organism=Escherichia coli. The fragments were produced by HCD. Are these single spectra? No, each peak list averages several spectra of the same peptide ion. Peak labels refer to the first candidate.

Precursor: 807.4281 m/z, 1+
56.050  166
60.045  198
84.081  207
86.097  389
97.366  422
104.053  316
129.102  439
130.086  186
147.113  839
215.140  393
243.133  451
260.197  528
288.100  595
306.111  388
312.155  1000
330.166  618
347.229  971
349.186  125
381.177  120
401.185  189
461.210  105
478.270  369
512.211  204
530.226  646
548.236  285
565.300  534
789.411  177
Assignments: 60.045: imm. S | 84.081: imm. K-NH3 | 86.097: imm. L/I | 104.053: imm. M | 129.102: y_1-H2O | 147.113: y_1 | 215.140: a_2 | 243.133: b_2 | 260.197: y_2 | 288.100: int. SMS-H2O | 306.111: int. SMS | 330.166: b_3 | 347.229: y_3 | 461.210: b_4 | 478.270: y_4 | 530.226: b_5-H2O | 548.236: b_5 | 565.300: y_5 | 789.411: p-H2O
Proposed peptide: EISMSIK
P(correct): 99%
Runners-up: -
Modifications: none; Elemental formula: C34H62N8O12S; Calculated mass: 806.4208 Da; Explained intensity: 78%; Taxon: Escherichia coli; Residues the ladder does not order: E1-I2